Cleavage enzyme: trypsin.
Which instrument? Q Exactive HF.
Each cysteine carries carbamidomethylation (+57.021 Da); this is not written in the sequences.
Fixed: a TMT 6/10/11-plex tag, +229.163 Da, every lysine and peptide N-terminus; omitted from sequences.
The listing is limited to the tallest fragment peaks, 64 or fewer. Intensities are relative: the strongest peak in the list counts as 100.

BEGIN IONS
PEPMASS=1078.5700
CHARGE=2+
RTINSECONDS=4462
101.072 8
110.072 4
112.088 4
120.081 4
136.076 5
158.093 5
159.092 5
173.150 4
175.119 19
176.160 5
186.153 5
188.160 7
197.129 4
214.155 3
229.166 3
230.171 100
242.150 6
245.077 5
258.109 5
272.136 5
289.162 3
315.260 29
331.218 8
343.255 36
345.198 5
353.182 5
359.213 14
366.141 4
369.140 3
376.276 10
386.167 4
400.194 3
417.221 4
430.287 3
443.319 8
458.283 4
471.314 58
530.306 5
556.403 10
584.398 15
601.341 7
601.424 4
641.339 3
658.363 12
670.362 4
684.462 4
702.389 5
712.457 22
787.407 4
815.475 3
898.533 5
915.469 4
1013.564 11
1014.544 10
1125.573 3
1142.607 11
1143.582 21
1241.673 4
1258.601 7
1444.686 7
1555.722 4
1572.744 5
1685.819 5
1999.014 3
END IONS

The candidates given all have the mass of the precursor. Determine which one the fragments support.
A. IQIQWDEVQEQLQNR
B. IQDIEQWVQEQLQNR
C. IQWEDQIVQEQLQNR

Result: A, IQIQWDEVQEQLQNR. Matched b and y ions stand at 20 for A, 13 for B and 13 for C.

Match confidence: almost certain
Peak assignments:
101.072 imm Q
112.088 imm R-NH3
158.093 y1-NH3+
159.092 imm W
175.119 y1+
214.155 int. QI-CO
230.171 cleaved tag
242.150 int. QI
245.077 int. DE
258.109 int. QE
272.136 y2-NH3+
289.162 y2+
315.260 a1+
343.255 b1+
386.167 int. QEQ
400.194 y3-NH3+
417.221 y3+
443.319 a2+
471.314 b2+
530.306 y4+
556.403 a3+
584.398 b3+
641.339 y5-NH3+
658.363 y5+
684.462 a4+
712.457 b4+
787.407 y6+
898.533 b5+
915.469 y7+
1013.564 b6+
1125.573 b7-NH3+
1142.607 b7+
1143.582 y9+
1241.673 b8+
1258.601 y10+
1444.686 y11+
1555.722 y12-NH3+
1572.744 y12+
1685.819 y13+